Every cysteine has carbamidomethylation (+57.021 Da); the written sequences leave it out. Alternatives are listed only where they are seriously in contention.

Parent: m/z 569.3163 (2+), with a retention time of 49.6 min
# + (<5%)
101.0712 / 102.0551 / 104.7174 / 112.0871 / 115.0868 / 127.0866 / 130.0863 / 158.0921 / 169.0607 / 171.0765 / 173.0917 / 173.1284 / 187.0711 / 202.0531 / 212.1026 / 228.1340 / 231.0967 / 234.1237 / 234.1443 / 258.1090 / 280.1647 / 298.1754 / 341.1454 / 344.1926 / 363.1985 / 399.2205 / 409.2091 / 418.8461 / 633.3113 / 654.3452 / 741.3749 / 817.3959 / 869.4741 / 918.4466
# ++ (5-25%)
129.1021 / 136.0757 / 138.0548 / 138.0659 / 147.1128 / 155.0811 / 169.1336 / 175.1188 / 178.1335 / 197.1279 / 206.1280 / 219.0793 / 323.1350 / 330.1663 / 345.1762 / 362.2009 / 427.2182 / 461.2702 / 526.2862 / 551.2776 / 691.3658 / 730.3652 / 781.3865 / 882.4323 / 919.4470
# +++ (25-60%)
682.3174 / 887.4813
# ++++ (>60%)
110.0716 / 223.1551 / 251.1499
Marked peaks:
  101.0712 Q immonium
  102.0551 E immonium
  110.0716 H immonium
  129.1021 y1-H2O
  130.0863 y1-NH3
  147.1128 y1
  169.1336 internal PV-CO
  197.1279 internal PV
  223.1551 a2
  228.1340 internal VQ
  231.0967 internal TE
  234.1443 y2
  251.1499 b2
  280.1647 internal PVT-H2O
  298.1754 internal PVT
  330.1663 internal VTE
  344.1926 y3-H2O
  345.1762 y3-NH3
  362.2009 y3
  427.2182 internal PVTE
  461.2702 y4
  526.2862 internal PVTEV
  654.3452 internal PVTEVQ
  691.3658 y6
  869.4741 y8-H2O
  887.4813 y8
Interpretation: HLPVTEVQSK
Reliability: 99%
Modified residues: none
Formula: C50H84N14O16
Backbone bonds with an ion: 6 of 9
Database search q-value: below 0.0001
From protein: Isoleucine--tRNA ligase (ileS, Q7WKD5)
Order not fixed by the main ion series: H1-L2, P3-V4, T5-E6
Looks chimeric with: EGATVMSTSTR, charge 2, m/z 570.27; its peaks: y1 175.1188, b2 187.0711, b3 258.1090, y3 363.1985, y5 551.2776, y6 682.3174, y7 781.3865, y8 882.4323

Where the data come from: Species: Bordetella bronchiseptica. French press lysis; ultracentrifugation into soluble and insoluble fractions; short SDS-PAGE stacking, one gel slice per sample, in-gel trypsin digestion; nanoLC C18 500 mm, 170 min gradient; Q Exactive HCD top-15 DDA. Sample details: material: cells; medium: Stainer-Scholte medium. Proteolysis was carried out with trypsin. Mass spectrometer: Q Exactive.